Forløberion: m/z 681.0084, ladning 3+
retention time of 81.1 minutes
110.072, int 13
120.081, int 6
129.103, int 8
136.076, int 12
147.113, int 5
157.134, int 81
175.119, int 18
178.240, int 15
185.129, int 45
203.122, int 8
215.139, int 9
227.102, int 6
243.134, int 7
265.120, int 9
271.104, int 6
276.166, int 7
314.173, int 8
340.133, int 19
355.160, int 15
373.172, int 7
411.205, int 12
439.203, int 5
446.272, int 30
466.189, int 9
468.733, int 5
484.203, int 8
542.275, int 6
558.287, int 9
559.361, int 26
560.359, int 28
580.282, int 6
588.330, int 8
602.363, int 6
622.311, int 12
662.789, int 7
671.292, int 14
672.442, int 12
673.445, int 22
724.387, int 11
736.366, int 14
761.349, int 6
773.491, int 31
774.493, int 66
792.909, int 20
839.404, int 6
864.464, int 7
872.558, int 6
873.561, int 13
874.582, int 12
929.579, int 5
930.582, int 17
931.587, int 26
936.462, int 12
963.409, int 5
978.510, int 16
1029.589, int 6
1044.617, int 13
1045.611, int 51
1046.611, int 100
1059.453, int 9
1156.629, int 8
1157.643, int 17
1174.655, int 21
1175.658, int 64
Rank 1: EPMVIIDGAHNFDGAVSLR, good
Explained intensity: 14%
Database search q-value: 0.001
Neutral mass: 2040.003 Da
Order not shown by the fragments: E1-P2, M3-V4, I6-D7, G8-A9, F12-D13, G14-L18
Fragment ions: immonium H (110.072); immonium F (120.081); y1 (175.119); b2 (227.102); b3-H2O (340.133); b4-H2O (439.203); y10++ (558.287); b11-H2O++ (580.282); y6 (602.363); y12++ (622.311); y14++ (736.366); y15++ (792.909); y8 (864.464); y9 (978.510)

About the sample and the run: Species of origin: Moorella thermoacetica ATCC 39073. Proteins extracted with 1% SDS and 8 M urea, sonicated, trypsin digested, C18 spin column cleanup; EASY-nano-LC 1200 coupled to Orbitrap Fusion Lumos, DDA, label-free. The peptides result from digestion with trypsin. Setup: Orbitrap Fusion Lumos, HCD.